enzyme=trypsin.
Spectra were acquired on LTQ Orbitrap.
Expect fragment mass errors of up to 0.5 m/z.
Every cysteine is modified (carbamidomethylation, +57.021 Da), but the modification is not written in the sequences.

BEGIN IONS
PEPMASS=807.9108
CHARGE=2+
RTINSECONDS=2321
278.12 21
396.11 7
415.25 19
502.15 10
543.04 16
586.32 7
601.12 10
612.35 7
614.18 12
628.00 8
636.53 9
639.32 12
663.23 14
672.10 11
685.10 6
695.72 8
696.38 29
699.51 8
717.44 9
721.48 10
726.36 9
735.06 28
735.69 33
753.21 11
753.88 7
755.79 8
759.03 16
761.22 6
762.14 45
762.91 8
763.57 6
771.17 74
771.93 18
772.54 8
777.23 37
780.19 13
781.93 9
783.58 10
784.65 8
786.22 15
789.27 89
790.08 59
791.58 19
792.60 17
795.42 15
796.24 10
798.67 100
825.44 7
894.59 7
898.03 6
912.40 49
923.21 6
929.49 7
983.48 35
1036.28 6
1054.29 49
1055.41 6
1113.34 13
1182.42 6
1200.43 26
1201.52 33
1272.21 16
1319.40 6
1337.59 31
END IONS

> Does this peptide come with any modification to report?
Yes. Modification(s): a heavy SILAC label on R16.

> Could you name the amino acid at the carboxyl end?
R = arginine.

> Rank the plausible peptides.
ATVAAFAASEGHSHPR(+6)
Chance of being right: 99%

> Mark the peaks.
y2 +PR(+6) (278.12), y3 +H (415.25), y4 +S (502.15), y5 +H (639.32), y6 +G (696.38), y7 +E (825.44), y8 +S (912.40), y9 +A (983.48), y10 +A (1054.29), y11 +F (1201.52), b12 (1113.34), b13 +S (1200.43), b14 +H (1337.59), y10-H2O (1036.28), y12-H2O²⁺ (628.00), y15-H2O²⁺ (763.57), b5-H2O (396.11), b7-H2O (614.18), b13-H2O (1182.42), b14-H2O (1319.40), y11²⁺ or b13²⁺ (601.12), prec-H2O²⁺ (798.67), y10 isotope (1055.41)

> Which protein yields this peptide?
Protein lin-7 homolog A (Lin7a, Q8JZS0), residues 92 to 107; the same sequence is also encoded elsewhere (other genes: 1).

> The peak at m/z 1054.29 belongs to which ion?
What appears at m/z 1054.29 is y10, namely the last 10 residues (AASEGHSHPR), charge 1+.

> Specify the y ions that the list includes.
y2, y3, y4, y5, y6, y7, y8, y9, y10 and y11.